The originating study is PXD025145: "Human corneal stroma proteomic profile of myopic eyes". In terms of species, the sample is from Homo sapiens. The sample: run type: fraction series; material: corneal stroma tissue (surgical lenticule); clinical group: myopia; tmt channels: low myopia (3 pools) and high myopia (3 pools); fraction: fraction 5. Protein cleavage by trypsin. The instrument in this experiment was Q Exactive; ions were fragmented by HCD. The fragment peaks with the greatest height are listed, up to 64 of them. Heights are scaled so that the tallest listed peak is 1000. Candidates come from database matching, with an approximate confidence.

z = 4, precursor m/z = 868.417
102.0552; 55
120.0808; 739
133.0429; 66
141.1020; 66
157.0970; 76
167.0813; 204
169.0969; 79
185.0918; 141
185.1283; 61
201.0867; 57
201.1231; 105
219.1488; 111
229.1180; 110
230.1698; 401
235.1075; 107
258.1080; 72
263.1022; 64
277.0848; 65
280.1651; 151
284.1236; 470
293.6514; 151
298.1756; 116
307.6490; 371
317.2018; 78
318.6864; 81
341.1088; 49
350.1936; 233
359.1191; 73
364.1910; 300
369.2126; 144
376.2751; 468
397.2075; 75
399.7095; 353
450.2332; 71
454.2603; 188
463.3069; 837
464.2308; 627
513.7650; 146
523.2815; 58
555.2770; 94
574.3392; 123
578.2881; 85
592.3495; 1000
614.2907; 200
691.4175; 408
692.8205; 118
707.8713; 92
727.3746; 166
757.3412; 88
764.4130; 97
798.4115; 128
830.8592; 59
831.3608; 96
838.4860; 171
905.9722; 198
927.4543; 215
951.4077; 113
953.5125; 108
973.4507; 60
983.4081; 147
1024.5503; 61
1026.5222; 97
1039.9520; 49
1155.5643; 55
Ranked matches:
  [+229.1629]-SHC[+57.0215]IAEVENDEM[+15.9949]PADLPSLAADFVESK[+229.1629] plus a sodium ion in place of a proton (+21.982 Da), site not determined, 0.90
Protein match: Albumin (ALB, P02768)
Protein's organism: Homo sapiens
Fragment ions: 102.0552: imm(E) | 120.0808: imm(F) | 133.0429: imm(C(cam)) | 141.1020: int PA-CO | 157.0970: int PS-CO | 167.0813: int PS-H2O | 169.0969: int PA | 185.0918: int PS | 185.1283: int IA | 201.0867: int AE | 201.1231: int SL | 229.1180: int EV | 230.1698: whole tag | 235.1075: int DF-CO | 258.1080: int AAD | 263.1022: int DF | 277.0848: int EM[+15.9949] | 280.1651: int LPS-H2O | 298.1756: int LPS | 307.6490: b(3)++ | 317.2018: b(1)+ | 341.1088: int END-H2O | 359.1191: int END | 364.1910: b(4)++ | 369.2126: int PSLA | 376.2751: y(1)+ | 399.7095: b(5)++ | 454.2603: b(2)+ | 463.3069: y(2)+ | 464.2308: b(6)++ | 513.7650: b(7)++ | 555.2770: int PSLAAD | 574.3392: y(3)-H2O+ | 578.2881: b(8)++ | 592.3495: y(3)+ | 614.2907: b(3)+ | 691.4175: y(4)+ | 692.8205: b(10)++ | 727.3746: b(4)+ | 757.3412: b(11)++ | 798.4115: b(5)+ | 830.8592: b(12)++ | 831.3608: b(12)++ isotope | 838.4860: y(5)+ | 905.9722: y(15)++ | 927.4543: b(6)+ | 953.5125: y(6)+ | 983.4081: b(15)++ | 1024.5503: y(7)+ | 1026.5222: b(7)+ | 1039.9520: b(16)++ | 1155.5643: b(8)+